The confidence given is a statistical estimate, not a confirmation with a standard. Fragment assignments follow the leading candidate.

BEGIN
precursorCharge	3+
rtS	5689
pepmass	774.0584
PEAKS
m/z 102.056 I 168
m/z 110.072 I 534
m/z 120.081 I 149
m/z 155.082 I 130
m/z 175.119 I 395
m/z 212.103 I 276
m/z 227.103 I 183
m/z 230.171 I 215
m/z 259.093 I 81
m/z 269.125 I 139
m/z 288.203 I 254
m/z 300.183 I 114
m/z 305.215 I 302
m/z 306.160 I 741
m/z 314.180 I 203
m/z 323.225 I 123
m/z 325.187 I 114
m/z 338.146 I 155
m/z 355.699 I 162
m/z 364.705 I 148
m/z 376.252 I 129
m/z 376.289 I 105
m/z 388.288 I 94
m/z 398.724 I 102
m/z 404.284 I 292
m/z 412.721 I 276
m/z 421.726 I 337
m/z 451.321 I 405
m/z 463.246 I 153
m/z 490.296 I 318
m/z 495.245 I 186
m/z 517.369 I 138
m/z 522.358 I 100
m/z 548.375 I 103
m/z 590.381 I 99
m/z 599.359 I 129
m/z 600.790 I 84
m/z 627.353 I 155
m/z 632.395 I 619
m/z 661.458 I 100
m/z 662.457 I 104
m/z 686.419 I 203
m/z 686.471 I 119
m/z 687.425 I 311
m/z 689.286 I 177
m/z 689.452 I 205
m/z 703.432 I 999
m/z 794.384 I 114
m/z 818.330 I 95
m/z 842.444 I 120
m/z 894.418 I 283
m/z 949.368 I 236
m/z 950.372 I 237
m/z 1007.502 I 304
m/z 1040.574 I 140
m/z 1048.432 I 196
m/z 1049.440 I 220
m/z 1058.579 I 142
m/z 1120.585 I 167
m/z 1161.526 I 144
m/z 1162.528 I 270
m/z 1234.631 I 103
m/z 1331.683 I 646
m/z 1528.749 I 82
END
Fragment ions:
mz,ion
175.119,y1 +R
288.203,y2 +L
894.418,y7
1007.502,y8 +L
1120.585,y9 +L
1234.631,y10 +N
1331.683,y11 +P
490.296,b3 +(+304.21)-GAG
627.353,b4 +H
314.180,b4^2+
364.705,b5^2+ +T
842.444,b6 +N
421.726,b6^2+
495.245,b7^2+ +M(+15.99)
600.790,b9^2+ +PN
355.699,b5-H2O^2+
412.721,b6-H2O^2+
599.359,a4
325.187,PNL internal
102.056,imm. E
110.072,imm. H
305.215,intact tag
Sequence: (+304.21)-GAGHTNM(+15.99)PNLLNTMMELR
Probability: 98%
Modifications: a TMTpro tag on the N-terminus and oxidation on M7
Chemical formula: C90[13C]7H163N27[15N]2O30S3
Calculated monoisotopic mass: 2319.1458 Da
Share of listed intensity explained: 38%
Protein match: Chromodomain-helicase-DNA-binding protein 8 (CHD8, Q9HCK8)
Location: 1075-1092
Organism: Homo sapiens
Residues whose order the peaks leave open: G1-G3, N12-E16

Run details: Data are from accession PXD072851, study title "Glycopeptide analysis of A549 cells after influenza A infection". Conditions of this sample: organism: Homo sapiens; influenza A virus; strain: A549; material: cells; fraction: F13. Protein digestion was performed with trypsin. These are HCD spectra.